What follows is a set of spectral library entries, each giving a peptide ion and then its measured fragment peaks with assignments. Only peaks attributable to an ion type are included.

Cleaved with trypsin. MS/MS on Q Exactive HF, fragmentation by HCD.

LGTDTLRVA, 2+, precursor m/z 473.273
72.082 (rel. int. 33) "immonium V",
74.061 (rel. int. 10) "immonium T",
86.097 (rel. int. 999) "immonium L/I",
112.087 (rel. int. 16) "immonium R-NH3",
143.118 (rel. int. 51) "a2+",
159.077 (rel. int. 11) "GT internal",
171.113 (rel. int. 173) "b2+",
272.162 (rel. int. 14) "b3+",
328.198 (rel. int. 34) "y3-NH3+",
345.225 (rel. int. 107) "y3+",
458.309 (rel. int. 64) "y4+",
470.226 (rel. int. 17) "b5-H2O+",
775.431 (rel. int. 82) "y7+",
814.441 (rel. int. 52) "y8-H2O+",
832.453 (rel. int. 364) "y8+"
Chance of being right: 95%